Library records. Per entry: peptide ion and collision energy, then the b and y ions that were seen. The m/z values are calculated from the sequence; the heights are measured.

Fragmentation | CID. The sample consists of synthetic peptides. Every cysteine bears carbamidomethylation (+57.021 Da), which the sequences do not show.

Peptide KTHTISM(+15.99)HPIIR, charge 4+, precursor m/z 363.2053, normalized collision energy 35
[175.119 24] y(1)+
[184.108 8] b(3)++
[194.452 1] b(5)+++
[201.147 3] y(3)++
[212.471 14] y(5)+++
[223.462 1] b(6)+++
[230.150 9] b(2)+
[234.632 34] b(4)++
[249.674 999] y(4)++
[261.483 3] y(6)+++
[272.474 5] b(7)+++
[288.203 68] y(2)+
[290.494 18] y(7)+++
[291.174 44] b(5)++
[318.160 50] b(8)+++
[318.203 50] y(5)++
[328.188 13] y(8)+++
[334.690 13] b(6)++
[350.511 52] b(9)+++
[367.209 17] b(3)+
[391.721 14] y(6)++
[401.287 50] y(3)+
[407.557 16] y(10)+++
[408.208 24] b(7)++
[435.237 556] y(7)++
[441.240 98] y(11)+++
[468.257 250] b(4)+
[476.737 159] b(8)++
[491.779 96] y(8)++
[498.340 110] y(4)+
[525.263 2] b(9)++
[542.303 28] y(9)++
[581.341 2] b(5)+
[581.805 2] b(10)++
[635.399 12] y(5)+
[638.348 1] b(11)++
[668.373 1] b(6)+
[782.434 3] y(6)+
[815.408 3] b(7)+
[869.466 1] y(7)+

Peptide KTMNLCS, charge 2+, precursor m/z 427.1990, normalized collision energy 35
[230.150 38] b(2)+
[238.120 1] b(4)++
[266.081 399] y(2)+
[294.662 76] b(5)++
[361.190 474] b(3)+
[374.678 557] b(6)++
[379.165 208] y(3)+
[475.233 188] b(4)+
[493.208 159] y(4)+
[588.317 673] b(5)+
[624.248 57] y(5)+
[725.296 17] y(6)+
[748.348 999] b(6)+

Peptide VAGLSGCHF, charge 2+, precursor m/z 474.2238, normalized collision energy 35
[166.086 7] y(1)+
[171.113 196] b(2)+
[228.134 163] b(3)+
[260.602 1] y(4)++
[303.145 22] y(2)+
[304.118 5] y(5)++
[341.218 238] b(4)+
[360.660 5] y(6)++
[389.171 54] y(7)++
[391.684 32] b(8)++
[424.690 90] y(8)++
[428.250 80] b(5)+
[463.176 29] y(3)+
[485.272 10] b(6)+
[520.197 310] y(4)+
[607.229 999] y(5)+
[645.302 10] b(7)+
[720.313 66] y(6)+
[777.335 877] y(7)+
[782.361 25] b(8)+
[848.372 130] y(8)+

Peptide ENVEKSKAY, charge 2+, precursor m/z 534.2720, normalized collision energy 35
[182.081 321] y(1)+
[244.093 348] b(2)+
[253.118 484] y(2)+
[343.161 195] b(3)+
[344.169 75] b(6)++
[381.213 202] y(3)+
[408.217 174] b(7)++
[412.729 333] y(7)++
[443.735 881] b(8)++
[468.245 568] y(4)+
[469.751 562] y(8)++
[472.204 193] b(4)+
[596.340 565] y(5)+
[600.299 128] b(5)+
[687.331 43] b(6)+
[725.383 999] y(6)+
[815.426 643] b(7)+
[824.451 531] y(7)+
[886.463 280] b(8)+

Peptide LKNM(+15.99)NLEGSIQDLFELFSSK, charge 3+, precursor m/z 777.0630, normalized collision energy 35
[234.145 26] y(2)+
[234.626 26] y(4)++
[242.186 32] b(2)+
[252.136 5] b(4)++
[291.168 1] y(5)++
[309.157 4] b(5)++
[321.177 244] y(3)+
[356.229 14] b(3)+
[365.699 8] b(6)++
[429.224 12] y(7)++
[430.221 17] b(7)++
[458.731 12] b(8)++
[468.245 438] y(4)+
[485.766 35] y(8)++
[502.247 56] b(9)++
[503.265 36] b(4)+
[543.279 15] y(9)++
[558.790 113] b(10)++
[581.329 317] y(5)+
[607.309 191] y(10)++
[617.308 92] b(5)+
[622.819 255] b(11)++
[663.851 156] y(11)++
[680.332 247] b(12)++
[707.367 18] y(12)++
[710.372 506] y(6)+
[730.392 142] b(6)+
[735.877 106] y(13)++
[736.874 398] b(13)++
[800.399 72] y(14)++
[810.409 160] b(14)++
[856.941 72] y(15)++
[857.440 999] y(7)+
[859.434 265] b(7)+
[874.930 267] b(15)++
[913.962 84] y(16)++
[916.456 71] b(8)+
[970.524 323] y(8)+
[987.480 107] y(17)++
[1003.488 218] b(9)+
[1005.006 268] b(17)++
[1044.501 140] y(18)++
[1085.551 616] y(9)+
[1092.038 37] b(19)++
[1108.549 21] y(19)++
[1116.572 265] b(10)+
[1213.610 539] y(10)+
[1244.630 25] b(11)+
[1326.694 50] y(11)+
[1359.657 15] b(12)+
[1413.726 6] y(12)+
[1470.747 25] y(13)+
[1472.741 7] b(13)+
[1599.790 2] y(14)+
[1619.810 4] b(14)+
[1712.874 1] y(15)+

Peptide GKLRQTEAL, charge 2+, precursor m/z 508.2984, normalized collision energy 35
[186.124 48] b(2)+
[203.139 97] y(2)+
[228.158 3] b(4)++
[292.187 6] b(5)++
[299.208 21] b(3)+
[332.182 10] y(3)+
[342.711 32] b(6)++
[359.198 9] y(6)++
[407.233 374] b(7)++
[433.229 22] y(4)+
[442.751 999] b(8)++
[455.309 61] b(4)+
[479.788 29] y(8)++
[561.288 11] y(5)+
[583.367 50] b(5)+
[684.415 72] b(6)+
[717.389 85] y(6)+
[813.458 238] b(7)+
[830.473 165] y(7)+
[884.495 58] b(8)+